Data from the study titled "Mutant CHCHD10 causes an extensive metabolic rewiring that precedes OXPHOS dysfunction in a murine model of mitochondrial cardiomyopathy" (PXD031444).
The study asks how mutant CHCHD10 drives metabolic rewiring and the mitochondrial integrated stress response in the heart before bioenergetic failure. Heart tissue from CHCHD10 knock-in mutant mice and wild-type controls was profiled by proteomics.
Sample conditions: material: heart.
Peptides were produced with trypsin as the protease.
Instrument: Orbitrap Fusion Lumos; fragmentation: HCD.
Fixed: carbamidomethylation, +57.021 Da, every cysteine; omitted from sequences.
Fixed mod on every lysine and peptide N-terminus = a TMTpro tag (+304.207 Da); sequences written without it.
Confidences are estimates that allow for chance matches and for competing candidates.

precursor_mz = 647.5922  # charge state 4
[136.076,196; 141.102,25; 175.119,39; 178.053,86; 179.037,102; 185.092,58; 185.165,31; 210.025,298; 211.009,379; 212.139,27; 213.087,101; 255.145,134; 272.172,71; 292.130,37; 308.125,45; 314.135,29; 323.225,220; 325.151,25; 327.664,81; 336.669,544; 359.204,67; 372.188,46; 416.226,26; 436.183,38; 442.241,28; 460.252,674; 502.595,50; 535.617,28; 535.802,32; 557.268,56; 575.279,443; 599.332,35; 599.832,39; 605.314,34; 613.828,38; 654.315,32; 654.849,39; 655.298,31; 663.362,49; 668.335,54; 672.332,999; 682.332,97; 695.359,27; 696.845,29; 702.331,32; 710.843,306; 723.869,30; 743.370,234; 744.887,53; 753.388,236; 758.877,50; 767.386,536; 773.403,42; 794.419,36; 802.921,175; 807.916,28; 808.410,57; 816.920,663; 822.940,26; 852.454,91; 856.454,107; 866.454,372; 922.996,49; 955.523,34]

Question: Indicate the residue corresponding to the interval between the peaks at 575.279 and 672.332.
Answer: With a residue mass of 97.053, proline (P) matches the gap of 97.053.

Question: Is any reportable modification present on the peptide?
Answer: Modifications to report: none.

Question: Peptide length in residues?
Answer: Its length is 22 residues.

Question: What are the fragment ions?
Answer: 175.119 [y1] | 272.172 [y2] | 359.204 [y3] | 460.252 [y4] | 575.279 [y5] | 672.332 [y6] | 336.669 [y6++] | 743.370 [y7] | 372.188 [y7++] | 856.454 [y8] | 955.523 [y9] | 682.332 [b10++] | 710.843 [b11++] | 767.386 [b12++] | 816.920 [b13++] | 866.454 [b14++] | 922.996 [b15++] | 255.145 [y2-NH3] | 442.241 [y4-H2O] | 557.268 [y5-H2O] | 654.315 [y6-H2O] | 327.664 [y6-H2O++] | 702.331 [b11-NH3++] | 758.877 [b12-NH3++] | 807.916 [b13-H2O++] | 808.410 [b13-NH3++] | 185.092 [SP internal] | 213.087 [PD internal] | 292.130 [YQ internal] | 314.135 [PDT internal] | 136.076 [Imm-Y]

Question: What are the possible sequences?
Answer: SGYQQAASEHGLVVIAPDTSPR
Estimated confidence: 0.99

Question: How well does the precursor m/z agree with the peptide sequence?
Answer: The theoretical m/z is 647.5913, which gives an error of +1.3 ppm.

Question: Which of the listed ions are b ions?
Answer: b10, b11, b12, b13, b14 and b15.

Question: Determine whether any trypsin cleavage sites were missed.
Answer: Count: 0.

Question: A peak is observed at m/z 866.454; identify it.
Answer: m/z 866.454 = b14++; the first 14 residues (SGYQQAASEHGLVV), charge 2+.